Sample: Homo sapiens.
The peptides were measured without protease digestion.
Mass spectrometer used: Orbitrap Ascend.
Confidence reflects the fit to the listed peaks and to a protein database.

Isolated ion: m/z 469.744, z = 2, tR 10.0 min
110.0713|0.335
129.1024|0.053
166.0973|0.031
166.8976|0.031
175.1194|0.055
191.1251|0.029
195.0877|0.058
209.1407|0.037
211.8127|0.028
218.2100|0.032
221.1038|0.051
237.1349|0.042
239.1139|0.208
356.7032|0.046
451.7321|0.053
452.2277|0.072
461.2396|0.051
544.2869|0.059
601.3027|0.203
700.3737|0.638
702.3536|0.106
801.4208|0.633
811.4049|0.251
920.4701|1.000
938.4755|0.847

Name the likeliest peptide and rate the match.
HTVGGPGSAR (confidence 99%)

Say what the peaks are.
110.0713 [imm(H)]; 175.1194 [y1]; 221.1038 [b2-18]; 239.1139 [b2]; 452.2277 [b5]; 544.2869 [y6]; 601.3027 [y7]; 700.3737 [y8]; 801.4208 [y9]; 938.4755 [precursor]

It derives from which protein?
Protein capicua homolog (CIC, Q96RK0), residues 1251 to 1260.

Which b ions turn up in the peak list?
b2 and b5.